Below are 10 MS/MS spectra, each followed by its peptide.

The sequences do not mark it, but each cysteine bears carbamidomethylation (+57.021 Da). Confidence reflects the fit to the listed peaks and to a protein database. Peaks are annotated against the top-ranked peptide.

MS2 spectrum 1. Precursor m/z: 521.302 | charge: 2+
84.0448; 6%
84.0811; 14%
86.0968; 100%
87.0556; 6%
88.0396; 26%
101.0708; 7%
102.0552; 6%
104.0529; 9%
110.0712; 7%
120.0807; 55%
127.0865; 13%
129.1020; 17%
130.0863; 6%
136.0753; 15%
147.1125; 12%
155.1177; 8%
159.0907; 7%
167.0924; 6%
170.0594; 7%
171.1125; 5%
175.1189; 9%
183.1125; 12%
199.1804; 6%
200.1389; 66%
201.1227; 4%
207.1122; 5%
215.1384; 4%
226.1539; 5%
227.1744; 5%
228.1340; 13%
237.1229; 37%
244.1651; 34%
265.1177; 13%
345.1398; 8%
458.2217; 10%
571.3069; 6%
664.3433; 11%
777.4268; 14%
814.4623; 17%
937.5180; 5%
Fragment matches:
147.11  y1 +K
244.17  y2 +P
814.46  y7
228.13  b2 +NL
129.10  y1-H2O
130.09  y1-NH3
226.15  y2-H2O
87.06  a1
200.14  a2
183.11  int LS-H2O
199.18  int LL-CO
201.12  int LS
227.17  int LL
345.14  int SEQ
458.22  int LSEQ
84.04  immonium E-H2O
84.08  immonium K-NH3
86.10  immonium L/I
101.07  immonium Q
102.06  immonium E
ID: NLSEQLLPK
Match confidence: 0.90
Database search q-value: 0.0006
Protein's organism: Homo sapiens

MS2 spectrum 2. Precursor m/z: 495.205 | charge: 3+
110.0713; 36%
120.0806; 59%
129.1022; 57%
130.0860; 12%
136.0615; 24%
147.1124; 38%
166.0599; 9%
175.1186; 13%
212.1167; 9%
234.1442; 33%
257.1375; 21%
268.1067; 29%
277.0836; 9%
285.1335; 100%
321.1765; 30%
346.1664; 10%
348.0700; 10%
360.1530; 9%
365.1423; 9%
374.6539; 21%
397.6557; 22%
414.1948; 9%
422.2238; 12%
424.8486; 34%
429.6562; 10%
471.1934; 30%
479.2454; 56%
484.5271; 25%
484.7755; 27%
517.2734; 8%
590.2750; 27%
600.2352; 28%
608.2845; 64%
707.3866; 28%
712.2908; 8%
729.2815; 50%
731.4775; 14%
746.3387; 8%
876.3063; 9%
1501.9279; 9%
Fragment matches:
147.11  y1 +K
234.14  y2 +S
321.18  y3 +S
422.22  y4 +T
479.25  y5 +G
608.28  y6 +E
285.13  b2 +FH
471.19  b4 +AD
600.24  b5 +E
729.28  b6 +E
365.14  b6++
876.31  b7 +M(+15.99)
129.10  y1-H2O
130.09  y1-NH3
590.28  y6-H2O
429.66  b7-H2O++
257.14  a2
277.08  int EM(+15.99)
110.07  immonium H
120.08  immonium F
ID: FHADEEM(+15.99)EGTSSK
Match confidence: 0.99
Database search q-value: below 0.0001
Protein's organism: Homo sapiens

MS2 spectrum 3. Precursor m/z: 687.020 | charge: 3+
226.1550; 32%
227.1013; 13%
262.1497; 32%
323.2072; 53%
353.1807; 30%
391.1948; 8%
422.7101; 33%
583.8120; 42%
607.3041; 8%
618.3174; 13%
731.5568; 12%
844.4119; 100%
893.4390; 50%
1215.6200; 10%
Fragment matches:
262.15  y2 +SR
391.19  y3 +E
618.32  y5 +QV
844.41  y7 +PE
422.71  y7++
583.81  y10++ +PPK
353.18  b3 +(-17.03)-QLQ
893.44  b8
226.16  int PK
227.10  int PE
323.21  int PPK
ID: (-17.03)-QLQGPEKEPPKPEQVESR
Match confidence: 0.90
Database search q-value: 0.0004
Protein's organism: Homo sapiens

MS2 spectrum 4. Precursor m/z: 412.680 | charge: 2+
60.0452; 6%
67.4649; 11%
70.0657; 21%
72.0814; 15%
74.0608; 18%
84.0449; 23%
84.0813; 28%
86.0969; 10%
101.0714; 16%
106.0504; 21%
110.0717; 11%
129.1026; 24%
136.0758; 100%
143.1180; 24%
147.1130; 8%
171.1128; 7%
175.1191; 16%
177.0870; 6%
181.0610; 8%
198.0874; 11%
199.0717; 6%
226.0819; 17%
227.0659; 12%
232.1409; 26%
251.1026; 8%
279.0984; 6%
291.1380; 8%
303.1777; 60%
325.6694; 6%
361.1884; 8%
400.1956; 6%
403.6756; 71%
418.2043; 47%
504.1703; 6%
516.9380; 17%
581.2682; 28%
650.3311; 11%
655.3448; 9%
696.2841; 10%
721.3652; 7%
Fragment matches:
175.12  y1 +R
232.14  y2 +G
303.18  y3 +A
418.20  y4 +D
581.27  y5 +Y
291.14  y5++
400.20  y4-H2O
226.08  b2-H2O
227.07  b2-NH3
504.17  b4-H2O
101.07  a1
403.68  precursor-H2O++
251.10  int DY-CO
279.10  int DY
84.04  immonium Q-NH3
136.08  immonium Y
ID: QDYDAGR
Match confidence: 0.99
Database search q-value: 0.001
Protein's organism: Homo sapiens

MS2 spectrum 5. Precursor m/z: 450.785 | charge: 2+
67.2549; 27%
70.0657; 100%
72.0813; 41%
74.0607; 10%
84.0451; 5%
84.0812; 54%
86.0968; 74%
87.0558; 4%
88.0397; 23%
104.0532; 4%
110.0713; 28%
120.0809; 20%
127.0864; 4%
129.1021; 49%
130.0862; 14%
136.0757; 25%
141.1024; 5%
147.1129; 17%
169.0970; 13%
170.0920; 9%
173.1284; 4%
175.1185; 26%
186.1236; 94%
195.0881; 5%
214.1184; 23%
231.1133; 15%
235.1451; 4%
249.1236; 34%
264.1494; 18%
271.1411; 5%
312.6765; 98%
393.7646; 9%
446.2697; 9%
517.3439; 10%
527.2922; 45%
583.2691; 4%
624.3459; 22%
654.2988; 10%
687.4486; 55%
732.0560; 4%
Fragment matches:
147.11  y1 +K
517.34  y4 +TLR
687.45  y6 +GL
393.76  y7++ +V
214.12  b2 +NV
271.14  b3 +G
129.10  y1-H2O
130.09  y1-NH3
87.06  a1
186.12  a2
72.08  immonium V
74.06  immonium T
84.08  immonium K-NH3
86.10  immonium L/I
ID: NVGLTLRK
Match confidence: 0.98
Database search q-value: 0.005
Protein's organism: Homo sapiens

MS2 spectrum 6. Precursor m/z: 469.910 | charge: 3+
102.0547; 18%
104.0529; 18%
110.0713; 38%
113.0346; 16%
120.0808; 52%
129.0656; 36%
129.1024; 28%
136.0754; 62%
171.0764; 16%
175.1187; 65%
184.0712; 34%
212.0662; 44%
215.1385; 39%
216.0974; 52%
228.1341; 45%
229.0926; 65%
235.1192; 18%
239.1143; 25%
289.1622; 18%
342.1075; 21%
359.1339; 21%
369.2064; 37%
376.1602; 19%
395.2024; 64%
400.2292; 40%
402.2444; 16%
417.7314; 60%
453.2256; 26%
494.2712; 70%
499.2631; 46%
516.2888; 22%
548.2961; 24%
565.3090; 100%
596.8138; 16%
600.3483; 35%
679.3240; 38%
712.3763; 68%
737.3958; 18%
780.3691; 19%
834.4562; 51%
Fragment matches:
175.12  y1 +R
400.23  y3 +PQ
600.35  y5 +SL
369.21  y6++ +H
834.46  y7 +P
417.73  y7++
596.81  y10++ +LNM
216.10  b2 +TN
104.05  immonium M
110.07  immonium H
ID: TNLNMPHSLPQR
Match confidence: 0.99
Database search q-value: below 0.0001
Protein's organism: Homo sapiens

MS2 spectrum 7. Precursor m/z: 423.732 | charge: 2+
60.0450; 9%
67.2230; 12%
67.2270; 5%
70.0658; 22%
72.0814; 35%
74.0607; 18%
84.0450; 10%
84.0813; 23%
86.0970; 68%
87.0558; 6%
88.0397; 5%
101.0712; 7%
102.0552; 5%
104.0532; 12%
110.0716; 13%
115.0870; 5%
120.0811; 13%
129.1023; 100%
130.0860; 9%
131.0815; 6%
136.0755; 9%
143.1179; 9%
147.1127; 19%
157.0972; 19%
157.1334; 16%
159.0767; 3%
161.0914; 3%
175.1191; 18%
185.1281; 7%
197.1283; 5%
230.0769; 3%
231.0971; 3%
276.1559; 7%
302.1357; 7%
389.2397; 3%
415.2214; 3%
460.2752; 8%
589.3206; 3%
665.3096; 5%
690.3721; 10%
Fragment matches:
147.11  y1 +K
276.16  y2 +E
389.24  y3 +I
460.28  y4 +A
589.32  y5 +E
690.37  y6 +T
157.10  b2 +GV
130.09  y1-NH3
129.10  a2
415.22  precursor-NH3++
157.13  int AI-CO
185.13  int AI
231.10  int TE
302.14  int TEA
72.08  immonium V
74.06  immonium T
84.05  immonium E-H2O
84.08  immonium K-NH3
86.10  immonium L/I
102.06  immonium E
ID: GVTEAIEK
Match confidence: 0.99
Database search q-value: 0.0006
Protein's organism: Homo sapiens

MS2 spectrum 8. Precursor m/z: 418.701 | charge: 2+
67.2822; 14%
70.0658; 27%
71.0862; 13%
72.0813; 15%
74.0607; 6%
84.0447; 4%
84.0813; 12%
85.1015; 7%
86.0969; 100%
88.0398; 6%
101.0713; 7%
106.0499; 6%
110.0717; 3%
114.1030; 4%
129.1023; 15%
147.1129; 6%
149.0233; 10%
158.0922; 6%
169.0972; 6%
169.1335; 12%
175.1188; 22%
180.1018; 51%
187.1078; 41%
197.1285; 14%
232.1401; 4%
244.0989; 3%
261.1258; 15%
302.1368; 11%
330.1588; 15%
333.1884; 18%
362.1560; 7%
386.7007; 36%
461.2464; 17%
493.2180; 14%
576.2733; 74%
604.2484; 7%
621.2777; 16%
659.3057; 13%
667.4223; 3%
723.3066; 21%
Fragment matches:
175.12  y1 +R
333.19  y3 +AS
461.25  y4 +Q
576.27  y5 +D
723.31  y6 +M(+15.99)
362.16  y6++
261.13  b2 +LM(+15.99)
158.09  y1-NH3
659.31  y6-CH4SO
330.16  y6-CH4SO++
197.13  b2-CH4SO
386.70  precursor-CH4SO++
84.04  immonium Q-NH3
86.10  immonium L/I
88.04  immonium D
101.07  immonium Q
ID: LM(+15.99)DQASR
Match confidence: 0.99
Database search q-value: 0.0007

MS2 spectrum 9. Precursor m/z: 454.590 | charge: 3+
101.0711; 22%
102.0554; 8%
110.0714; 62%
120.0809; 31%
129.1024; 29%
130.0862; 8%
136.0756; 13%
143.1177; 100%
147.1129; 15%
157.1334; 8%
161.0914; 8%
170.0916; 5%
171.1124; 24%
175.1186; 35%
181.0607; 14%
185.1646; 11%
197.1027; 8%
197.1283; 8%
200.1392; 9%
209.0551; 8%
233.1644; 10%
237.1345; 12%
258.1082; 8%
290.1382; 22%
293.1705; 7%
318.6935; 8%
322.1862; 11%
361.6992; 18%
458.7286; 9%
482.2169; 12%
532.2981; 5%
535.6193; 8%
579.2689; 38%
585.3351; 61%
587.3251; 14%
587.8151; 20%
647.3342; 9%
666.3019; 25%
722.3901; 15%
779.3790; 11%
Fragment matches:
175.12  y1 +R
585.34  y5
293.17  y5++
722.39  y6 +H
361.70  y6++
532.30  y9++ +ELV
171.11  b2 +AV
587.33  y10-H2O++
587.82  y10-NH3++
143.12  a2
197.13  int PV
237.13  int VH
258.11  int QE
101.07  immonium Q
102.06  immonium E
110.07  immonium H
ID: AVQELVHPVVDR
Match confidence: 0.90
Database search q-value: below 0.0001
Protein's organism: Homo sapiens

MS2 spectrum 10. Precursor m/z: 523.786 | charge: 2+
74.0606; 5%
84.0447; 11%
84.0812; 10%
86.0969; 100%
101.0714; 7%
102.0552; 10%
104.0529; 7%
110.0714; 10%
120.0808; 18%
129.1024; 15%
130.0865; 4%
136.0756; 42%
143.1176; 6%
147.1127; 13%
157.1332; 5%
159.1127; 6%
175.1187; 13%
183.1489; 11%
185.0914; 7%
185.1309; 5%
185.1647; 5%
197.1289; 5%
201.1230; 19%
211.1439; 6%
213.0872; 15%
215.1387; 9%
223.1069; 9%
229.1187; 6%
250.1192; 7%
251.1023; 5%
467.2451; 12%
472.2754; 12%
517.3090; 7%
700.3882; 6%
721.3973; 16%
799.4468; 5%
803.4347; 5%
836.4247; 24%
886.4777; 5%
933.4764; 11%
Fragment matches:
175.12  y1 +R
517.31  y4 +TQL
721.40  y6 +GF
836.42  y7 +D
933.48  y8 +P
467.25  y8++
211.14  b2 +LP
183.15  a2
185.09  int PD-CO
213.09  int PD
74.06  immonium T
84.04  immonium Q-NH3
86.10  immonium L/I
101.07  immonium Q
120.08  immonium F
ID: LPDGFTQLR
Match confidence: 0.99
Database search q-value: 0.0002
Protein's organism: Homo sapiens

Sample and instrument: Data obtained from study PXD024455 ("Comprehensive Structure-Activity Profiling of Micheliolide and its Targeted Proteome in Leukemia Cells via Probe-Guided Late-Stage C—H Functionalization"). Organism: Homo sapiens. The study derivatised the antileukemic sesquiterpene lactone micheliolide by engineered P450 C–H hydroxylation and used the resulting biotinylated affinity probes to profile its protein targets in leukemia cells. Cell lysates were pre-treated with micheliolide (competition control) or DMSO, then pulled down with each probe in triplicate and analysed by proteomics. Cleaved with trypsin. MS/MS on Q Exactive Plus, fragmentation by HCD.